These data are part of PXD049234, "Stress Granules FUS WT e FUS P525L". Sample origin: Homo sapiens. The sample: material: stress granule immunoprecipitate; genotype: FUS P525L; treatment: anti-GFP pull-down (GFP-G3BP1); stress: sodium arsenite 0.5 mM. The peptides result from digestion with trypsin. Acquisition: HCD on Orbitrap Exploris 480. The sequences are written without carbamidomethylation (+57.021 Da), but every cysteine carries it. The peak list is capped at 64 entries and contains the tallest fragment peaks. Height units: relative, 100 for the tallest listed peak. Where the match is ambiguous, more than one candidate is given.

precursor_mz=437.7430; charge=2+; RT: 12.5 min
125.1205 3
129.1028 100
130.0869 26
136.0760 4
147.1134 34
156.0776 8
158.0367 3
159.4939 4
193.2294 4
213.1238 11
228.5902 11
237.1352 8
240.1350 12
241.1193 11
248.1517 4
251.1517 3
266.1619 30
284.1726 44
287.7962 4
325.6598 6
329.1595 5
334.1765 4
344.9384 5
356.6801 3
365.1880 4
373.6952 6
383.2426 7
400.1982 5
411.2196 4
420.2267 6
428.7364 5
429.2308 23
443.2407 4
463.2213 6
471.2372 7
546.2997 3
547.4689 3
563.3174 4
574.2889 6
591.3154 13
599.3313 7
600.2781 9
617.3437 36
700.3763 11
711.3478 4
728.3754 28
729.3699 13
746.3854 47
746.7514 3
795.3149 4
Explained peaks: y1-H2O = 129.1028, y1-NH3 = 130.0869, imm. Y = 136.0760, y1 = 147.1134, internal VH = 237.1352, b2-H2O = 240.1350, b2-NH3 = 241.1193, y2-H2O = 266.1619, y2 = 284.1726, internal AYV = 334.1765, y6 2+ = 373.6952, y3 = 383.2426, internal YVH = 400.1982, p-H2O 2+ = 428.7364, p-NH3 2+ = 429.2308, internal EAYV = 463.2213, internal AYVH = 471.2372, y4 = 546.2997, a5 = 563.3174, b5-NH3 = 574.2889, b5 = 591.3154, y5 = 617.3437, a6 = 700.3763, b6-NH3 = 711.3478, b6 = 728.3754, y6 = 746.3854
First choice: KEAYVHK (99%)
Modifications: none
Chemical formula: C40H63N11O11
Precursor mass error: +0.7 ppm
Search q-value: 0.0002
Order not fixed by the main ion series: none